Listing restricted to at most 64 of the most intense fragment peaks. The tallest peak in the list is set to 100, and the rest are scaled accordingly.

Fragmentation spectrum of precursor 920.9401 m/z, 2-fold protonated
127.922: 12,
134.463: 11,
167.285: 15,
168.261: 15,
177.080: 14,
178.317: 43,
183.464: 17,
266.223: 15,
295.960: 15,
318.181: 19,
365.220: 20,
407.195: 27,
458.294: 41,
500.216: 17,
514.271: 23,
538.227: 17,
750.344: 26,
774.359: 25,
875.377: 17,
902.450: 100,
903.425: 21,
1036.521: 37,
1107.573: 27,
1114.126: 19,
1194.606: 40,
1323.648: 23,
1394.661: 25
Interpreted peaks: y4 458.294, y10 1036.521, y11 1107.573, y12 1194.606, y13 1323.648, y14 1394.661, b7-H2O 500.216
Putative peptide: FGGGGAAESASTSATMPTLK
Assignment confidence: 0.90
PTMs: none; Chemical formula: C77H125N21O29S; Explained intensity: 31%; Bond coverage: 6 of 19; Measured neutral mass: 1839.866 Da

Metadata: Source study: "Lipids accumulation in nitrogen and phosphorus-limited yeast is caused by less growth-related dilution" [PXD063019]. The study covers Yarrowia lipolytica and Rhodotorula toruloides. Conditions of this sample: strain: IFO0880; material: cells; method: label-free data-dependent acquisition, Orbitrap Fusion Lumos. Enzymatic digestion was performed using trypsin. Peptide fragmentation: HCD.